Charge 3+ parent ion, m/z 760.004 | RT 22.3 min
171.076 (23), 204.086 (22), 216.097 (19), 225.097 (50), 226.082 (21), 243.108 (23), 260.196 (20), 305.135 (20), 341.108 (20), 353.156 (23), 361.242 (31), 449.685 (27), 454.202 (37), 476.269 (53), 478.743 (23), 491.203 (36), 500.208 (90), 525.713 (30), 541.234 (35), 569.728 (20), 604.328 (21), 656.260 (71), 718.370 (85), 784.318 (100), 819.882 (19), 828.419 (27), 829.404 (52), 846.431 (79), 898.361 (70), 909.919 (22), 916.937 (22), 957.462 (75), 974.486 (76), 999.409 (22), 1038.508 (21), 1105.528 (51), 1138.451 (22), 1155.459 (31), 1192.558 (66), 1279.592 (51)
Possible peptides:
  HSQTSDQNTSSMQQNQDTLK, very strong, 99%
Modified residues: none; Intensity explained: 84%; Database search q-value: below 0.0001
Fragment matches:
* 260.196 = y2
* 361.242 = y3
* 476.269 = y4
* 604.328 = y5
* 718.370 = y6
* 846.431 = y7
* 974.486 = y8
* 1105.528 = y9
* 1192.558 = y10
* 1279.592 = y11
* 225.097 = b2
* 353.156 = b3
* 454.202 = b4
* 541.234 = b5
* 656.260 = b6
* 784.318 = b7
* 898.361 = b8
* 449.685 = b8(2+)
* 999.409 = b9
* 500.208 = b9(2+)
* 828.419 = y7-H2O
* 829.404 = y7-NH3
* 957.462 = y8-NH3
* 478.743 = y8-H2O(2+)
* 491.203 = b9-H2O(2+)
* 1155.459 = b11-H2O
* 216.097 = internal SQ
* 243.108 = internal QN

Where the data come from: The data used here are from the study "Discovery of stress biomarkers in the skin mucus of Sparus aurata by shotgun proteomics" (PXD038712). Sample origin: Sparus aurata. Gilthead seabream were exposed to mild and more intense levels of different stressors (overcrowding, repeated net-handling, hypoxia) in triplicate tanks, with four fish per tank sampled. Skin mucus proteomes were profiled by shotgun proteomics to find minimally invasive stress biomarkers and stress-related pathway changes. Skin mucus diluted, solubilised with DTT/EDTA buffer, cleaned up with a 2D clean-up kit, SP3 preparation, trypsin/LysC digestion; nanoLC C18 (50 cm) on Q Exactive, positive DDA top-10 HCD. Recorded for this sample: material: skin mucus; treatment: hypoxia. Proteins were digested with trypsin. Data acquired on Q Exactive.